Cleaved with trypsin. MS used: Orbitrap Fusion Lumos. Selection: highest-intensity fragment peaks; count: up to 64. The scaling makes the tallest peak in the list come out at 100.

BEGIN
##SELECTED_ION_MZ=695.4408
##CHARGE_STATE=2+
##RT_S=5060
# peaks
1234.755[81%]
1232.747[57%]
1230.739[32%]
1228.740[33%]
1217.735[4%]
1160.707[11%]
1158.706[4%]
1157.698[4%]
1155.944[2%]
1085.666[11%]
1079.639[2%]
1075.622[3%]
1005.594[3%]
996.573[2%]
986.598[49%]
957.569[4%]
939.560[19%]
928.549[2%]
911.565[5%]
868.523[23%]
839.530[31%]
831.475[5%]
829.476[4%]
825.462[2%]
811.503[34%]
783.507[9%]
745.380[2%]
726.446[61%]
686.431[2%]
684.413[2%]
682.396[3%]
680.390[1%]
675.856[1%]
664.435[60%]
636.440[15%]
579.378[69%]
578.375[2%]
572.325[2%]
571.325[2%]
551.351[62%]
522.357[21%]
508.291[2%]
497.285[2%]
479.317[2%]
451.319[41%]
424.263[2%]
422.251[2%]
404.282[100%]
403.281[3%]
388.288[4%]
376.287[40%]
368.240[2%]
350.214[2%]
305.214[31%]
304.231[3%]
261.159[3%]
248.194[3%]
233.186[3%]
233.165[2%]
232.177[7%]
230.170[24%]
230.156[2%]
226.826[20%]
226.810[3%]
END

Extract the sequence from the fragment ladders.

Since the precursor at m/z 695.4408 has charge 2+, its neutral mass is 1388.867 Da.

y ladder, starting at 19.018 for water plus a proton, read from the C-terminus:
y1 451.319: +432.301 = K(+304.21)
y2 522.357: +71.038 = A
y3 579.378: +57.021 = G
y4 726.446: +147.068 = F
y5 839.530: +113.084 = L/I
y6 986.598: +147.068 = F
Subtracting the last y ion from MH+: 403.28 = V with the terminal +304.21

b ladder (N-terminus first), start = proton (1.007):
b1 404.282: +403.275 = V with the terminal +304.21
b2 551.351: +147.069 = F
b3 664.435: +113.084 = L/I
b4 811.503: +147.068 = F
b5 868.523: +57.020 = G
b6 939.560: +71.037 = A
End of the b ladder to MH+ - H2O: 432.30 = K(+304.21)

The peptide matched here is [TMTpro]-VFLFGAK[TMTpro]; its mass is calculated as 1388.868 Da. Caveat: nothing in these steps tells L from I.

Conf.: near certain, 99%
Explained peaks: 233.165 is internal FL-28; 261.159 is internal FL; 305.214 is whole tag; 376.287 is a1; 404.282 is b1; 451.319 is y1; 522.357 is y2; 551.351 is b2; 579.378 is y3; 636.440 is a3; 664.435 is b3; 686.431 is precursor-18(2+); 726.446 is y4; 783.507 is a4; 811.503 is b4; 839.530 is y5; 868.523 is b5; 911.565 is a6; 939.560 is b6; 986.598 is y6